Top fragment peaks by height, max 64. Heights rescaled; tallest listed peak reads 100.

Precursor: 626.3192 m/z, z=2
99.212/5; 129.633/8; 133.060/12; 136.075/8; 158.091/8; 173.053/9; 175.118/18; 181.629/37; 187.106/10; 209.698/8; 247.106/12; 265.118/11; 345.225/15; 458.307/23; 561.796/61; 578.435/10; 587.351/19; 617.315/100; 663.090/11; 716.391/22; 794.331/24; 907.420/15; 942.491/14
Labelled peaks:
- y1 +R, 175.118
- y3 +LG, 345.225
- y4 +I, 458.307
- y5 +E, 587.351
- y6 +E, 716.391
- y9²⁺ +YSR, 561.796
- b6, 794.331
- b7 +I, 907.420
- y1-NH3, 158.091
- y8-NH3, 942.491
- a2, 265.118
- parent-H2O²⁺, 617.315
- Y immonium, 136.075
Likeliest peptide: EYSREEILGR (0.99)
Chemical formula: C53H86N16O19 | Explained intensity: 73% | Bond coverage: 6 of 9 | Order taken from the database: Y2-R4, L8-G9

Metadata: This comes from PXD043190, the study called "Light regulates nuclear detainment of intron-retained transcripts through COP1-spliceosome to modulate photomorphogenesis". Source species: Arabidopsis thaliana. The sample: genotype: DCS1 overexpression (YFP tag); treatment: immunoprecipitation bait DCS1 (YFP tag). Digestion: trypsin. Fragmentation by HCD; spectra measured on Orbitrap Fusion.